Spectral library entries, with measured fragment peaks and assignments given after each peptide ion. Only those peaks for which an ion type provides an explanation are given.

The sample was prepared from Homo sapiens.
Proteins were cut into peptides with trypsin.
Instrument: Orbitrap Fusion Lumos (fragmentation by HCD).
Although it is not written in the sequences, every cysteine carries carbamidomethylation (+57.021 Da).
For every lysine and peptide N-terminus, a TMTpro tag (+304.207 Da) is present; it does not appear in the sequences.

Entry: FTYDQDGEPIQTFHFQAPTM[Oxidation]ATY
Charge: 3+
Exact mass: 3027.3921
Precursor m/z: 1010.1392
#m/z	Abundance	annotation
1260.571	100	b8
831.421	47	b4
1074.508	40	b6
716.394	34	b3
553.331	30	b2
1166.057	28	b17^2 13C
452.283	25	b1
1130.038	23	b16^2
283.129	22	y2
417.180	17	internal APTM[Oxidation]
699.301	17	y6
1131.528	16	b7
346.143	16	internal PTM[Oxidation]
959.479	16	b5
339.203	16	internal PIQ
992.474	16	b14^2
136.076	16	imm Y
1232.575	16	a8
328.132	15	internal PTM[Oxidation]-H2O
1165.554	13	b17^2
182.081	13	y1
110.071	13	imm H
1066.008	11	b15^2
219.080	10	internal M[Oxidation]A
1470.708	9	b10
518.227	9	internal PTM[Oxidation]AT
285.134	8	internal FH
724.377	8	internal PIQTFH
320.127	8	internal TM[Oxidation]A
Posterior probability: 0.95